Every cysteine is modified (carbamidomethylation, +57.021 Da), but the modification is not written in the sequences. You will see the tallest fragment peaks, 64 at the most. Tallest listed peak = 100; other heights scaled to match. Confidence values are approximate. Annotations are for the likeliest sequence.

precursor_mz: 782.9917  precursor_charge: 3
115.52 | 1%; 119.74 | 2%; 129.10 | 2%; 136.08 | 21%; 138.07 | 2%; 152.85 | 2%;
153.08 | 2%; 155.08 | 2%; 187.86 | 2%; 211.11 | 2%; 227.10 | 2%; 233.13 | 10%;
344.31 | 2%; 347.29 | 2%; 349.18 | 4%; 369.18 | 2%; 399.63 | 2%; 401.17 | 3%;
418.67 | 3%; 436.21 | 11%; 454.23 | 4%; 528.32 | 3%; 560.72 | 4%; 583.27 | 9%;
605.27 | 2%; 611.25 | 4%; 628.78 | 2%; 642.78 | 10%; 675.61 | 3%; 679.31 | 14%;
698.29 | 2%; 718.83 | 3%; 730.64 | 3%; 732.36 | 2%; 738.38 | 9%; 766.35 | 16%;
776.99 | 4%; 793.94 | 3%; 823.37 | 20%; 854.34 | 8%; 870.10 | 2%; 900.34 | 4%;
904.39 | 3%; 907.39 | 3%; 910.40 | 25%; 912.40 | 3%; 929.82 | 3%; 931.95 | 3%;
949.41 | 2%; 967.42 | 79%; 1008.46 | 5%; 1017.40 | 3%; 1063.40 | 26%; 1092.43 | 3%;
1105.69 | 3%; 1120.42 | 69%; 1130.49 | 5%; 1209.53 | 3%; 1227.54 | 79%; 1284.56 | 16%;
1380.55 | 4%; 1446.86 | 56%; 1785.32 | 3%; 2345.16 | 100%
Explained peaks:
349.18	y(3)
436.21	y(4)
679.31	y(6)
766.35	y(7)
823.37	y(8)
910.40	y(9)
967.42	y(10)
1130.49	y(11)
1227.54	y(12)
1284.56	y(13)
642.78	y(13)++
611.25	b(7)
698.29	b(8)
900.34	b(10)
1063.40	b(11)
1120.42	b(12)
560.72	b(12)++
1380.55	b(14)
605.27	y(5)-NH3
949.41	y(10)-H2O
1209.53	y(12)-H2O
854.34	b(19)-H2O++
1092.43	a(12)
776.99	precursor-H2O+++
155.08	GP internal
136.08	immonium Y
First choice: HGSGSGQSS[+27.9949]SYGPYGSGSGWSSSR
Confidence: 0.45
Other possibilities: HGSGSGQSSS[+27.9949]YGPYGSGSGWSSSR (0.45)
The doubt is over which residue is modified.
Taxon: Homo sapiens; Neutral mass: 2345.953 Da

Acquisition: The sample was taken from Mus musculus. Experimental condition: material: CD4+ effector T cells; extract: Strep-Tactin affinity purification of PD-1 complexes. Enzyme: trypsin. The instrument in this experiment was Orbitrap Fusion Lumos. Note that fragments of known charge are reported as if singly charged.